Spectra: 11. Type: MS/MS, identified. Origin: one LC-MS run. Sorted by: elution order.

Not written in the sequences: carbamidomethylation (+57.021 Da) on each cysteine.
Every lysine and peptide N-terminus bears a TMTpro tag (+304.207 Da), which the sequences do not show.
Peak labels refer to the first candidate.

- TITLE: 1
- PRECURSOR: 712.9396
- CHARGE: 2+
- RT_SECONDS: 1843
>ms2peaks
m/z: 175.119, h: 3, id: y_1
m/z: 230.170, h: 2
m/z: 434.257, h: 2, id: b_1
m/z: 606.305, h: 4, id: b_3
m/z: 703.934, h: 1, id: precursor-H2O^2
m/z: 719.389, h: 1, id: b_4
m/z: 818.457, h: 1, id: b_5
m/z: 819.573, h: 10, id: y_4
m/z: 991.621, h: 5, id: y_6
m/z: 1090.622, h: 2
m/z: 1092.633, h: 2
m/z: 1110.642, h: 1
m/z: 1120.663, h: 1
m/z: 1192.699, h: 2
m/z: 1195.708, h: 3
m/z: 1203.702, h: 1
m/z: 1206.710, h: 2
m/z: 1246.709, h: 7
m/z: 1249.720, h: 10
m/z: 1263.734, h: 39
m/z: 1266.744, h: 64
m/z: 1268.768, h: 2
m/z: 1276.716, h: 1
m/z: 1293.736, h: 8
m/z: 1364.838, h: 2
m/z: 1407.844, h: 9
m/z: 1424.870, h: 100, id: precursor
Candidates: {"EGDIVKR": 0.90}
Modified residues: only the fixed ones

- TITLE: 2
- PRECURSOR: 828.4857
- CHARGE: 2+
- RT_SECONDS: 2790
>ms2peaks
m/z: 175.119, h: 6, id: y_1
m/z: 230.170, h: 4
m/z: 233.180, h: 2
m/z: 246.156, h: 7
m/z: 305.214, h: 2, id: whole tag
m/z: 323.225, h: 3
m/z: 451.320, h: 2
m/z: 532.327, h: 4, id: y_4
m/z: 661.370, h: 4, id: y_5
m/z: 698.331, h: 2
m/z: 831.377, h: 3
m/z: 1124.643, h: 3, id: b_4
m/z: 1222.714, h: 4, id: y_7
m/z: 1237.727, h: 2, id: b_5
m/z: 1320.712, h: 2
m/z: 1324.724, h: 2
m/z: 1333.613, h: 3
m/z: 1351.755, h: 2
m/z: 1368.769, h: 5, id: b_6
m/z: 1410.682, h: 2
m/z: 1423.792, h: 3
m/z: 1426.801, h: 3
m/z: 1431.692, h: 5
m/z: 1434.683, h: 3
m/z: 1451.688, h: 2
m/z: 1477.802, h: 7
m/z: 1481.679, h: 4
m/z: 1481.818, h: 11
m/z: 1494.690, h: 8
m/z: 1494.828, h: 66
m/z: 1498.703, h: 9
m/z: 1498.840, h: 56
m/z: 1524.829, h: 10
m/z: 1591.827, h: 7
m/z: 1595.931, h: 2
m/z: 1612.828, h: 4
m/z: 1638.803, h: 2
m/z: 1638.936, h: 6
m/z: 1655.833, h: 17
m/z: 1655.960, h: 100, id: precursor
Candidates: {"EKEELMLR": 0.90}
Modified residues: only the fixed ones
Species: Rattus norvegicus

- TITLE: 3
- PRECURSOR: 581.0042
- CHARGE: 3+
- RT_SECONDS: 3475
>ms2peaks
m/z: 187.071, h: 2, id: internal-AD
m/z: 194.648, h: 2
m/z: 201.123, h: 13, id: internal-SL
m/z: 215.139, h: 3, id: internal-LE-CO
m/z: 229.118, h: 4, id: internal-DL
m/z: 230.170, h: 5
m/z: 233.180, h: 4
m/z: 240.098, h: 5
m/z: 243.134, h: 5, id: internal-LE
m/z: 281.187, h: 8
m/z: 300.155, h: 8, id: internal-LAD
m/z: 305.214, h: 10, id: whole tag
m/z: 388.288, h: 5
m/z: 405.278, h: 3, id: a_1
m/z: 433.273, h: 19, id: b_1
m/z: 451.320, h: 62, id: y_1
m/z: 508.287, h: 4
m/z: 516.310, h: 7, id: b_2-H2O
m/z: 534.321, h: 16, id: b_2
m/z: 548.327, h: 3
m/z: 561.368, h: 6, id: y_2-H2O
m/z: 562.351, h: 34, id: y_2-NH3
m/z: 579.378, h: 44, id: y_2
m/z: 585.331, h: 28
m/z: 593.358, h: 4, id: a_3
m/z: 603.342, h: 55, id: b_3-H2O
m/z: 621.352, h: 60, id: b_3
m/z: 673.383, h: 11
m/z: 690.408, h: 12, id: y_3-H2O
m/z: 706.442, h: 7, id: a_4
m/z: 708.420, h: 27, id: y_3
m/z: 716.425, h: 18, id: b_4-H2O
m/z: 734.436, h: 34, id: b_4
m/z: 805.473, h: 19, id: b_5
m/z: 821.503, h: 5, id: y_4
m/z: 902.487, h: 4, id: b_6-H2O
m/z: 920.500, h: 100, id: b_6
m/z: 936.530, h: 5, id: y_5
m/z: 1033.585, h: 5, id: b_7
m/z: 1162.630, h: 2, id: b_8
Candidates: {"QTSLADLEQK": 0.99}
Modified residues: only the fixed ones
Species: Rattus norvegicus

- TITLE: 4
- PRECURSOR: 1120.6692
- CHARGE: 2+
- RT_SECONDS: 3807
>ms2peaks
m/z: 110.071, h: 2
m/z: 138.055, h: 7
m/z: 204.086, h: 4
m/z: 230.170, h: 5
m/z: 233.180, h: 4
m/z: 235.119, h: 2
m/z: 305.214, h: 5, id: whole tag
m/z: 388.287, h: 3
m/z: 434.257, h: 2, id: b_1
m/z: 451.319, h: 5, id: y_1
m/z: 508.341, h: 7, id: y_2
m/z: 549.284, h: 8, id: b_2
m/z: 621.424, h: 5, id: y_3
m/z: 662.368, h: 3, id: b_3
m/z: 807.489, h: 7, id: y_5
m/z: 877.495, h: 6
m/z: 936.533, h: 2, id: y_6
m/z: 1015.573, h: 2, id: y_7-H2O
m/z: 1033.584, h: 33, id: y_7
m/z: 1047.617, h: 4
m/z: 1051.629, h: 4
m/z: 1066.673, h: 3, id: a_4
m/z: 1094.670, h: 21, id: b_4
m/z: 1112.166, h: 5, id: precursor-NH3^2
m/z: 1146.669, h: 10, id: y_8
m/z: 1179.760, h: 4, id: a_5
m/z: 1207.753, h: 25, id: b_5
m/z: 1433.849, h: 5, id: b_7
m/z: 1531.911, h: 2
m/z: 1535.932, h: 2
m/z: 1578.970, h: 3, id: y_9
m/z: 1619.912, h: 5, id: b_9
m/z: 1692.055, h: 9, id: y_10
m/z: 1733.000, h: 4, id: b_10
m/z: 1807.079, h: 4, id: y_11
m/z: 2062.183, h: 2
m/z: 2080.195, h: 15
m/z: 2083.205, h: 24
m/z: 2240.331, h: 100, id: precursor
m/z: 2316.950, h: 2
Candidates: {"EDLKLPEGELGK": 0.99}
Modified residues: only the fixed ones
Species: Rattus norvegicus

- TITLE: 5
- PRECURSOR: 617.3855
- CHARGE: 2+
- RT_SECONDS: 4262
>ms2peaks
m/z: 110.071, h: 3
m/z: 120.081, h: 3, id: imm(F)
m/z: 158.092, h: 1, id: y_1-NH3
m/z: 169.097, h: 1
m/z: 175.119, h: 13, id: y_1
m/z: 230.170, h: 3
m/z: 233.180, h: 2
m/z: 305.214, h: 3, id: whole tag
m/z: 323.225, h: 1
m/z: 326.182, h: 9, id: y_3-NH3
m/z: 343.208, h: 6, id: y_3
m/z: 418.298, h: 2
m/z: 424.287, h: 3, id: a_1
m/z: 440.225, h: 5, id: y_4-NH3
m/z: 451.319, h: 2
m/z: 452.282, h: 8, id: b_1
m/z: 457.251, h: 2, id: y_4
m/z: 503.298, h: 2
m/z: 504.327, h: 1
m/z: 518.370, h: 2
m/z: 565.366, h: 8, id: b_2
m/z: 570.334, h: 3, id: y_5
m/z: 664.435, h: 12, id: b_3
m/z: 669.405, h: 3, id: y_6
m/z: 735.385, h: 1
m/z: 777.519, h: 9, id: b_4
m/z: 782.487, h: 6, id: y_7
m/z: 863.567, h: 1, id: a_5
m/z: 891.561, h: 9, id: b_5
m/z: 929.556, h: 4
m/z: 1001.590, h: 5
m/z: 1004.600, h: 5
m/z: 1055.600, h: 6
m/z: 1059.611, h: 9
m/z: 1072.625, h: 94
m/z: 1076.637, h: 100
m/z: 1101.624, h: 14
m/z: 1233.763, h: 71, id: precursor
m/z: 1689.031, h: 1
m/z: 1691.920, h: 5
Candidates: {"FIVLNPAR": 0.99}
Modified residues: only the fixed ones
Species: Rattus norvegicus

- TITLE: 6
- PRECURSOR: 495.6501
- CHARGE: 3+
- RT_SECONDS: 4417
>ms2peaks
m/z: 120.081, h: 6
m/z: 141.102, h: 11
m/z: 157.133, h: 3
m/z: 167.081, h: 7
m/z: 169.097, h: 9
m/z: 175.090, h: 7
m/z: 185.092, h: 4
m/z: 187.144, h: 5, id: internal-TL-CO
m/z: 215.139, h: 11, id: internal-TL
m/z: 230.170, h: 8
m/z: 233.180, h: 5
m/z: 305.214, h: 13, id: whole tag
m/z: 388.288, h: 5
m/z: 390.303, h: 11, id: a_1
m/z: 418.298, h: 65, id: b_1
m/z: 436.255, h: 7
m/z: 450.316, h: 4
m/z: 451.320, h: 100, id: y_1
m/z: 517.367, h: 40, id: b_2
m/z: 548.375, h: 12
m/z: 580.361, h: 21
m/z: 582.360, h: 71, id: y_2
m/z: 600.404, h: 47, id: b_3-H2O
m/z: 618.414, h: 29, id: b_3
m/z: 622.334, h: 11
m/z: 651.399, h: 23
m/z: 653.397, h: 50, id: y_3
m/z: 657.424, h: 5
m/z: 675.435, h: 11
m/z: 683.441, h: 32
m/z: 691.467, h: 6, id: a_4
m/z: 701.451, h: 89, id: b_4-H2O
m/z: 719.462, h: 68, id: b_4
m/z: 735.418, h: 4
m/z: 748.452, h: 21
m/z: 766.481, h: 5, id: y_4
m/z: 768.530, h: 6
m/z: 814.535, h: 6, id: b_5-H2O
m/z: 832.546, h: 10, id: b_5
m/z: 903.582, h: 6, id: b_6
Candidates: {"IVTTLAMK": 0.99}
Modified residues: only the fixed ones
Species: Rattus norvegicus

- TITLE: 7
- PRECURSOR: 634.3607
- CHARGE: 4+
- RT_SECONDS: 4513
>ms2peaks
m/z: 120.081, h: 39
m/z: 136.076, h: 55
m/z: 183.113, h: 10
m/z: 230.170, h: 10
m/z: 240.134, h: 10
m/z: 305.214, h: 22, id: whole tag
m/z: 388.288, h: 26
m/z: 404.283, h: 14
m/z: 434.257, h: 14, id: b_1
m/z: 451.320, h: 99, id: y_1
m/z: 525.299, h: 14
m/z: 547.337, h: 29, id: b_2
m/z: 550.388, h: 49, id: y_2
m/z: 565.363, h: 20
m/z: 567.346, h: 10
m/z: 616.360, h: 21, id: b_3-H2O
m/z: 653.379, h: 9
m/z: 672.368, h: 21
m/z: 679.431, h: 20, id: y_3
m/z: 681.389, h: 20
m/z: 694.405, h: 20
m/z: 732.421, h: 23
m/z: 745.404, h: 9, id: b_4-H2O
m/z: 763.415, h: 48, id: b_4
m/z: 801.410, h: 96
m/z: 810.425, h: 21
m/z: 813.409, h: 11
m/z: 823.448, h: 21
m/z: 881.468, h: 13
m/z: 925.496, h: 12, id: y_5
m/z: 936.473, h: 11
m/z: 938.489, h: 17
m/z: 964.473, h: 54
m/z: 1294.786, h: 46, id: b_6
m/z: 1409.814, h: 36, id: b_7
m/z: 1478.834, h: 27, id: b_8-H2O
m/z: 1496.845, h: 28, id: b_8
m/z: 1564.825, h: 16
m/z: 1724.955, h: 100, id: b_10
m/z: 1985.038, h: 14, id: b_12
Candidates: {"ELSEVKDSLDMEVK": 0.99}
Modified residues: only the fixed ones
Species: Rattus norvegicus

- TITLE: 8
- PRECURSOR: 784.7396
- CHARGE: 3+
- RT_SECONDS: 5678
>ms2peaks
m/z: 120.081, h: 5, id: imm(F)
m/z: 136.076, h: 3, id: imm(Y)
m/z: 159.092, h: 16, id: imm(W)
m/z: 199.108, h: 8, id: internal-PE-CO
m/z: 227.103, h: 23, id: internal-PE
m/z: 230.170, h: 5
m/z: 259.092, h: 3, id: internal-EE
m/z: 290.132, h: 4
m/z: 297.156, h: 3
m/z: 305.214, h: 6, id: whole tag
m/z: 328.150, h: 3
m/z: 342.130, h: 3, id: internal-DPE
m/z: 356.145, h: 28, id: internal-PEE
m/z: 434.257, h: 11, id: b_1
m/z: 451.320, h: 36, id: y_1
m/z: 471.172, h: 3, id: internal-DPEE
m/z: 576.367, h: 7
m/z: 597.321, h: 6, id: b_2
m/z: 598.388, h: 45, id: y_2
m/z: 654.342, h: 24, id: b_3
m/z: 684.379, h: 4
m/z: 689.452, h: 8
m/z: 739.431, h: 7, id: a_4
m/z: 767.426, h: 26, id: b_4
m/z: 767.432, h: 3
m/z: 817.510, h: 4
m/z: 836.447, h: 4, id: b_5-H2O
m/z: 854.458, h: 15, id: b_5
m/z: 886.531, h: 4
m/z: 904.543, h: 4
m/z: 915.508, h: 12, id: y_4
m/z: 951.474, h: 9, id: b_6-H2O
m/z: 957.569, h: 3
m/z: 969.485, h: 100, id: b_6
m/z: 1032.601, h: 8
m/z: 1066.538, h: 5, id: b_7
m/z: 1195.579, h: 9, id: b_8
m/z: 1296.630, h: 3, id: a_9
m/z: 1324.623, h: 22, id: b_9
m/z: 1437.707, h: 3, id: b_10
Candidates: {"EYGISDPEEIMWFK": 0.99}
Modified residues: only the fixed ones
Species: Rattus norvegicus

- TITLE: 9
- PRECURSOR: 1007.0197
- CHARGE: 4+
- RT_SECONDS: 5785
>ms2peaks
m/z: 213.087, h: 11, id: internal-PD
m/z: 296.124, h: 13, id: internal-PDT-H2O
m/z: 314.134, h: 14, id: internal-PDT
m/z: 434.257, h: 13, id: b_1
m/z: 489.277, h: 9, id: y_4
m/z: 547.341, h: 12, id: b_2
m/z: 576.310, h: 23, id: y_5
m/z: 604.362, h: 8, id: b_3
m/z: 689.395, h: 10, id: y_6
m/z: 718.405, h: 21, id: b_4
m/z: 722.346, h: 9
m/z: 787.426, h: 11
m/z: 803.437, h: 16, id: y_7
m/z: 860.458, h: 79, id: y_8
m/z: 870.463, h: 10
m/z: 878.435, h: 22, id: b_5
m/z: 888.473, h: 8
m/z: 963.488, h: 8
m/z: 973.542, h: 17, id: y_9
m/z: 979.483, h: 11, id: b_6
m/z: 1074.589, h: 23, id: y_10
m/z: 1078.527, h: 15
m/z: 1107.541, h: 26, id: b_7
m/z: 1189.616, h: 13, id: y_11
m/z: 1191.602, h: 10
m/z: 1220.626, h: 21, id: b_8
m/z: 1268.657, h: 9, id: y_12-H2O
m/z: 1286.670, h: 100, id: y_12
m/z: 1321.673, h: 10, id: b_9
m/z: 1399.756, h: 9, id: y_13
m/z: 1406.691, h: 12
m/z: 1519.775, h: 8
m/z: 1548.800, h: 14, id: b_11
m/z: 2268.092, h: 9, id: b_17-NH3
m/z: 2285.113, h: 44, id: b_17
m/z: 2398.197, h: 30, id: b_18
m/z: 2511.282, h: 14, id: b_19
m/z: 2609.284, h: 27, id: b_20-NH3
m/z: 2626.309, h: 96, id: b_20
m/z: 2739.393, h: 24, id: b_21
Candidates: {"EIGNCTQITNLDLQHNELLDLPDTIGNLSSLNR": 0.99}
Modified residues: only the fixed ones
Species: Rattus norvegicus

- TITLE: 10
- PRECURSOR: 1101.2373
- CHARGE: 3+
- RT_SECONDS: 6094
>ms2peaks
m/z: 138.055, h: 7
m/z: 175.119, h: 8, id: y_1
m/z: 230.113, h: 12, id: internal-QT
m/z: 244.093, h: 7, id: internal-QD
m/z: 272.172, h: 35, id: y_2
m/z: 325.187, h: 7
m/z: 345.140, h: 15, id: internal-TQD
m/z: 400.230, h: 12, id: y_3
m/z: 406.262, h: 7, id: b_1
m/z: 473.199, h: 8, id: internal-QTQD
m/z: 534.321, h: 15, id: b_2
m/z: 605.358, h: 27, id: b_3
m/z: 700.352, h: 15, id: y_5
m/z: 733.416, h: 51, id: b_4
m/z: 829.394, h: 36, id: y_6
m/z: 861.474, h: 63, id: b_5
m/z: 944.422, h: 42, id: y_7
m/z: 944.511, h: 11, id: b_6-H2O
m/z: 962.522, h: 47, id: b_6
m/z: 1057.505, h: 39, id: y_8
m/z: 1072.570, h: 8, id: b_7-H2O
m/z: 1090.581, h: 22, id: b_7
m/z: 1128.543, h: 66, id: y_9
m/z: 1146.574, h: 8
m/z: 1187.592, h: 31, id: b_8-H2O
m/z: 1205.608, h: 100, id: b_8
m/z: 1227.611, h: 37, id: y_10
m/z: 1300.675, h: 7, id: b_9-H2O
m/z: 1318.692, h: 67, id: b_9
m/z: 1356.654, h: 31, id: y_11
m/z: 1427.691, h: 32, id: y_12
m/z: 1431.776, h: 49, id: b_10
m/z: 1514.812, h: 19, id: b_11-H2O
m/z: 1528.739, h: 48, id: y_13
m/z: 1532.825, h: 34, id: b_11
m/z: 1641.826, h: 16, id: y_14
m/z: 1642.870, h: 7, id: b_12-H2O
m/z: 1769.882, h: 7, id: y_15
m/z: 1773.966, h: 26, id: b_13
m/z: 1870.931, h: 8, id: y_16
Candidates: {"TQAQQTQDLLTQLTAEVAIDENWQPR": 0.99}
Modified residues: only the fixed ones
Species: Rattus norvegicus

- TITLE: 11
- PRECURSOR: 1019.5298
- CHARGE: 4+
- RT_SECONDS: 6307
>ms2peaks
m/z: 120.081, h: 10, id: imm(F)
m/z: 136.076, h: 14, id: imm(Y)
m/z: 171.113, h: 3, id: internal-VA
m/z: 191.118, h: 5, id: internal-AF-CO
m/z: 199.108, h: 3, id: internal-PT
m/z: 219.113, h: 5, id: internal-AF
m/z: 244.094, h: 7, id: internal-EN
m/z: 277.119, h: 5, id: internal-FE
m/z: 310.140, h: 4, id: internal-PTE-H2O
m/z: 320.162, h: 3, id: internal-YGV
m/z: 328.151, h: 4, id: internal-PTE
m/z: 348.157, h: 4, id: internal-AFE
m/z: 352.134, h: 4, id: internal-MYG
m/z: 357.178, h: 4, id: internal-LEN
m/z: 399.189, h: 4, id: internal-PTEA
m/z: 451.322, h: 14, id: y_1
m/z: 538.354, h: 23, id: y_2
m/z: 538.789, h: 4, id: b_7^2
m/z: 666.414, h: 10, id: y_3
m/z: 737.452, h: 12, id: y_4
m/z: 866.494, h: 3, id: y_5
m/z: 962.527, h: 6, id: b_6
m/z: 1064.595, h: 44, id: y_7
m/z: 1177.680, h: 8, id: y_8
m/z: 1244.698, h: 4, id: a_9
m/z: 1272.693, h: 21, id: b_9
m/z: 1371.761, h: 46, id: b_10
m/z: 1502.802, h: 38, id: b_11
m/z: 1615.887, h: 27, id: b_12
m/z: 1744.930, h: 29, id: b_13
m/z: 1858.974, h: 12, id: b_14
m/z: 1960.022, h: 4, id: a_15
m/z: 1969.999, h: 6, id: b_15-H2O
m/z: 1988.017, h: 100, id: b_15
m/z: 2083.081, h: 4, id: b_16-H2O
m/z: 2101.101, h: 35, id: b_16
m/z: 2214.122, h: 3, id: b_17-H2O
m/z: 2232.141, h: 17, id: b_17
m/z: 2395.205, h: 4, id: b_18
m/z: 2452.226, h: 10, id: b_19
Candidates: {"SAIRDDNPVVMLENELMYGVAFELPTEAQSK": 0.99}
Modified residues: only the fixed ones
Species: Rattus norvegicus

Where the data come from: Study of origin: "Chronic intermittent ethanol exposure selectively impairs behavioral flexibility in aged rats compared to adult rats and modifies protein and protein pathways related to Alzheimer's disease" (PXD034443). The origin of the sample is Rattus norvegicus. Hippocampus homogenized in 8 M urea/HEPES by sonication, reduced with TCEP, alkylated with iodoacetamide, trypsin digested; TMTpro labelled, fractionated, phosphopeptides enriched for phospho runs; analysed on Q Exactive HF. Sample details: material: hippocampus; time: aged (70 weeks old at start); tmt mix: ethanol gavage and water gavage rats; fraction: 23. Digested with trypsin. Instrument | Q Exactive HF.